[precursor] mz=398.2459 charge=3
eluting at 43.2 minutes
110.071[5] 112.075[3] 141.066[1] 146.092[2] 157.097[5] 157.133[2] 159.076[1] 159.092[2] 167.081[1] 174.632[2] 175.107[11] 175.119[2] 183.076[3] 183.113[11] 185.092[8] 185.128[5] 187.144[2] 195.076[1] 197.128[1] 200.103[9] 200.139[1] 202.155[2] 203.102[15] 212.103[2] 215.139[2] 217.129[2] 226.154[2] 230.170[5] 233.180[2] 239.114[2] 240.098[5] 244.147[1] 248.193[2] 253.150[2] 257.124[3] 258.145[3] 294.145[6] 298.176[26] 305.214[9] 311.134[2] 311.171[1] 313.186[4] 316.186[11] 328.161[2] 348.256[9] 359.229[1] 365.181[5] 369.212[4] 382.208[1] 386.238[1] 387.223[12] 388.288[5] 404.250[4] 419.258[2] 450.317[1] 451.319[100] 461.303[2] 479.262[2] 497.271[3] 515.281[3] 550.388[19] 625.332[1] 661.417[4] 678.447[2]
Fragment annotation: 451.32 is y1; 550.39 is y2; 678.45 is y3; 203.10 is b2; 316.19 is b3; 387.22 is b4; 515.28 is b5; 661.42 is y3-NH3; 185.09 is b2-H2O; 298.18 is b3-H2O; 369.21 is b4-H2O; 497.27 is b5-H2O; 625.33 is b6-H2O; 175.11 is a2; 359.23 is a4; 157.13 is int. IA-CO; 185.13 is int. IA; 187.14 is int. TI-CO; 197.13 is int. TI-H2O; 200.10 is int. AQ; 215.14 is int. TI; 257.12 is int. QQ; 313.19 is int. IAQ; 328.16 is int. AQQ; 305.21 is tag ion
Best candidate: TTIAQQVK[+304.2071] (confident)
Share of listed intensity explained: 70%
Bond coverage: 6 of 7
Species: Rattus norvegicus
Stretches of unproven order: none

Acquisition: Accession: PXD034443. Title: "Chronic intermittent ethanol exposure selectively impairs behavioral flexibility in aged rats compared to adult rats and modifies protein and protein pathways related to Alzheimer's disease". Derived from Rattus norvegicus. Protein cleavage by trypsin. MS used: Q Exactive HF.